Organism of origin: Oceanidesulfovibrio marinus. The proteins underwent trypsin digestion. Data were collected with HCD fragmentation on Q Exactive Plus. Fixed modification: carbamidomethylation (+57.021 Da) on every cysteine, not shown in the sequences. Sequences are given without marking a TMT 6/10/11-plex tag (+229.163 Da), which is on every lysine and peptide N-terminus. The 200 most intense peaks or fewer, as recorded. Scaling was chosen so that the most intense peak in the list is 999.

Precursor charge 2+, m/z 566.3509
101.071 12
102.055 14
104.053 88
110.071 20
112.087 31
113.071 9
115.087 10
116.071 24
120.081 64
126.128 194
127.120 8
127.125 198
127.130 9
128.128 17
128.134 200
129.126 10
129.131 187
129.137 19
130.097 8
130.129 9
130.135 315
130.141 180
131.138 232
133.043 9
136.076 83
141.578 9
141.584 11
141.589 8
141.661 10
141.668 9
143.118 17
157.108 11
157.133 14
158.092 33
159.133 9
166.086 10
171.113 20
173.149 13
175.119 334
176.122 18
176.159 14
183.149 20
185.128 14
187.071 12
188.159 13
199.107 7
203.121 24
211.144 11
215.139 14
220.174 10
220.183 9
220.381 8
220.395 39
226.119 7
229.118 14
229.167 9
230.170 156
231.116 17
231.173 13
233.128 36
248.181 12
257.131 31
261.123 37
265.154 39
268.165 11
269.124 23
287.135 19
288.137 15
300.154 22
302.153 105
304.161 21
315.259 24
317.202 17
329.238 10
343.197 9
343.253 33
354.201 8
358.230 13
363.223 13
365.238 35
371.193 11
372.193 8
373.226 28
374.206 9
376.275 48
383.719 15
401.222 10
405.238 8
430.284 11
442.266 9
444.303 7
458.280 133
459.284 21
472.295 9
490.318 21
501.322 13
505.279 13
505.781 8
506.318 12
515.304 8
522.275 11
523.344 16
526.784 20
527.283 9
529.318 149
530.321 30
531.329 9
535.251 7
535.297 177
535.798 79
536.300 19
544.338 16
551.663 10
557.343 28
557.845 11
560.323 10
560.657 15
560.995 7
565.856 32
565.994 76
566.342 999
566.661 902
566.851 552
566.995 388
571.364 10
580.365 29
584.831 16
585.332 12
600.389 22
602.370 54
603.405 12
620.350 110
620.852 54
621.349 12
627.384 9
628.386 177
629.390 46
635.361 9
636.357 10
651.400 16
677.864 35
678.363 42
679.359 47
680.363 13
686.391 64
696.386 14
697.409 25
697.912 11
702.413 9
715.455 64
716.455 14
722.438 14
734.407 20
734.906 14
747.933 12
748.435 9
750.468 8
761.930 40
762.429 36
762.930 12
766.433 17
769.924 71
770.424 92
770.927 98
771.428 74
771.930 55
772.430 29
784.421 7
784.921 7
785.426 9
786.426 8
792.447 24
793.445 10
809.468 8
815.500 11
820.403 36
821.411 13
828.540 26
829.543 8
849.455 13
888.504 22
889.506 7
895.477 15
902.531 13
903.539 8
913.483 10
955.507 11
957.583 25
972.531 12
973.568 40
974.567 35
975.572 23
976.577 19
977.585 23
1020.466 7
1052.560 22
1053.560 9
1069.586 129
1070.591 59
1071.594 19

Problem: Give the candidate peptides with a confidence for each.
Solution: SLTALLER 0.99

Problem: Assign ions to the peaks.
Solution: 175.119 [y1]; 304.161 [y2]; 702.413 [y6]; 815.500 [y7]; 317.202 [b1]; 430.284 [b2]; 602.370 [b4]; 715.455 [b5]; 828.540 [b6]; 957.583 [b7]; 157.108 [y1-H2O]; 158.092 [y1-NH3]; 287.135 [y2-NH3]; 343.197 [y6-NH3++]; 557.343 [precursor-H2O++]; 102.055 [immonium E]; 112.087 [immonium R-NH3]; 230.170 [whole tag]; 126.128 [reporter ion]; 127.120 [reporter ion]; 127.125 [reporter ion]; 127.130 [reporter ion]; 128.128 [reporter ion]; 128.134 [reporter ion]; 129.126 [reporter ion]; 129.131 [reporter ion]; 129.137 [reporter ion]; 130.129 [reporter ion]; 130.135 [reporter ion]; 130.141 [reporter ion]; 131.138 [reporter ion]; 176.122 [y1 isotope]; 231.173 [whole tag isotope]; 557.845 [precursor-H2O++ isotope]; 716.455 [b5 isotope]; 829.543 [b6 isotope]

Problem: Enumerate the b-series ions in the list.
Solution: b1, b2, b4, b5, b6 and b7.

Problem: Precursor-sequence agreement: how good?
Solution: The calculated value is m/z 566.3504, and the resulting error is +0.9 ppm.

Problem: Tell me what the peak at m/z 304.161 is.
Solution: m/z 304.161, ion y2, the last 2 residues (ER), charge 1+.